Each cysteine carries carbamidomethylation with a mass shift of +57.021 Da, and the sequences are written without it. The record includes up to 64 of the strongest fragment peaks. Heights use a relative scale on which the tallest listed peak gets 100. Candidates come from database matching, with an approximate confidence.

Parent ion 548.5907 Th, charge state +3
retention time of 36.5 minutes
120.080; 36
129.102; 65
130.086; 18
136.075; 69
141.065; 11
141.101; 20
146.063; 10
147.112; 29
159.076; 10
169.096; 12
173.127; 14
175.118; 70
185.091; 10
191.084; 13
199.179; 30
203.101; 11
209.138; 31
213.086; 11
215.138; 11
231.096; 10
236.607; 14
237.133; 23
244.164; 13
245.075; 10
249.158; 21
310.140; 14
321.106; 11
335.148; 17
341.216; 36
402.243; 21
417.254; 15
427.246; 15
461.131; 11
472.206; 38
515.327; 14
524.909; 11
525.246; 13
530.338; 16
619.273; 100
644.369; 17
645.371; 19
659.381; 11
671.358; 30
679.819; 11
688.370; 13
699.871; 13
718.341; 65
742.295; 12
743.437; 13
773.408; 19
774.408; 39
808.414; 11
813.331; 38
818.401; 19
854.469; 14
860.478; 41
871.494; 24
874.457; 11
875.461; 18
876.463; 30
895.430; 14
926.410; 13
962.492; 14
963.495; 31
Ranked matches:
#1 APGKDDDNIVFHCR 99%
Mods: only the fixed ones | Share of listed intensity explained: 32% | Bonds covered: 8 of 13 | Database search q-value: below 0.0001 | Protein match: Thiosulfate:glutathione sulfurtransferase-like (si:ch211-161h7.8, A0A671W8U0) | Location: 123-136 | Measured neutral mass: 1642.750 Da | Residues whose order the peaks leave open: G3-N8
Assignments: y1 = 175.12, y2 = 335.15, y3 = 472.21, y3^2 = 236.61, y4 = 619.27, y4^2 = 310.14, y5 = 718.34, y13^3 = 524.91, b2 = 169.10, b8 = 813.33, b9 = 926.41, a2 = 141.10, imm. F = 120.08, y13^3+i = 525.25

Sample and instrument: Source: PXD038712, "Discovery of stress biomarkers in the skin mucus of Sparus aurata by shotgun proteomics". The sample under study is from Sparus aurata. Conditions of this sample: material: skin mucus; treatment: hypoxia. Proteins were subjected to digestion with trypsin. The instrument in this experiment was Q Exactive.